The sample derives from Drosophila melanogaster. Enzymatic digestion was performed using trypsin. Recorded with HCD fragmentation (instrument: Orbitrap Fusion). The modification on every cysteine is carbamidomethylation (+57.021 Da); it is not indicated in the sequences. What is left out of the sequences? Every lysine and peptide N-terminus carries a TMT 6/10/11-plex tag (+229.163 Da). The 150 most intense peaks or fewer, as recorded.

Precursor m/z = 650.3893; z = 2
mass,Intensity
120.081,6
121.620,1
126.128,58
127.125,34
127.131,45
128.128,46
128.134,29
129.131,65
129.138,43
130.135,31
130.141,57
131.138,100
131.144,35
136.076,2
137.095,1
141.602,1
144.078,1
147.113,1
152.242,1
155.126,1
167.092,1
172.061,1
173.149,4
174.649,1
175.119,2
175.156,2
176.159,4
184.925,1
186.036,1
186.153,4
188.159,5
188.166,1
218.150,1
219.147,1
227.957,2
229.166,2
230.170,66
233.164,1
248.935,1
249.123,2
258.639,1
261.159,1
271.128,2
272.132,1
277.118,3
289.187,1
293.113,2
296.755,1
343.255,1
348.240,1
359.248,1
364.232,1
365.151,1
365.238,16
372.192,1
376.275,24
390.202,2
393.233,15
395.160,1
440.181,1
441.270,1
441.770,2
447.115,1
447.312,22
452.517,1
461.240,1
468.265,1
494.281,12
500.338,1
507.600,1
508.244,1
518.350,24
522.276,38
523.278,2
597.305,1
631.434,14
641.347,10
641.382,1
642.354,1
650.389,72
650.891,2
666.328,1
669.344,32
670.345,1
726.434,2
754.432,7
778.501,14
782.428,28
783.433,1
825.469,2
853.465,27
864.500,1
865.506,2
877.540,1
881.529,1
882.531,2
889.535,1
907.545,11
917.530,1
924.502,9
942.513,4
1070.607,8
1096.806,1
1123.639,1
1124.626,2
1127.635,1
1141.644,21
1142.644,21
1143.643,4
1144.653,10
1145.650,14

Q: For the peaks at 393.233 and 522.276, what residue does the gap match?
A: The gap is 129.043, which matches glutamate (E), residue mass 129.043.

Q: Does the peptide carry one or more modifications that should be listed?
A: Negative.

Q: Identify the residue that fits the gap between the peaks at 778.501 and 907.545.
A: The gap is 129.044, which matches glutamate (E), residue mass 129.043.

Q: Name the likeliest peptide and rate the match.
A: YEFLAAK (firm)

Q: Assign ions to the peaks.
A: 120.081 -> immonium F, 126.128 -> reporter, 127.125 -> reporter, 127.131 -> reporter, 128.128 -> reporter, 128.134 -> reporter, 129.131 -> reporter, 129.138 -> reporter, 130.135 -> reporter, 130.141 -> reporter, 131.138 -> reporter, 131.144 -> reporter, 136.076 -> immonium Y, 230.170 -> intact tag, 233.164 -> internal-FL-28, 249.123 -> internal-EF-28, 261.159 -> internal-FL, 277.118 -> internal-EF, 359.248 -> y1-17, 365.238 -> a1, 372.192 -> internal-EFL-18, 376.275 -> y1, 390.202 -> internal-EFL, 393.233 -> b1, 447.312 -> y2, 461.240 -> internal-EFLA, 494.281 -> a2, 500.338 -> y3-18, 518.350 -> y3, 522.276 -> b2, 523.278 -> b2 isotope, 631.434 -> y4, 641.347 -> a3, 641.382 -> precursor-18^2, 642.354 -> a3 isotope, 650.389 -> precursor^2, 650.891 -> precursor^2 isotope, 669.344 -> b3, 670.345 -> b3 isotope, 754.432 -> a4, 778.501 -> y5, 782.428 -> b4, 783.433 -> b4 isotope, 825.469 -> a5, 853.465 -> b5, 889.535 -> y6-18, 907.545 -> y6, 924.502 -> b6

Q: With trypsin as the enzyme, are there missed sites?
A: No, none.

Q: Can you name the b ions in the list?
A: b1, b2, b3, b4, b5 and b6.

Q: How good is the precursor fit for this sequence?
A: Compared with the calculated m/z (650.3893), the error amounts to 0.0 ppm.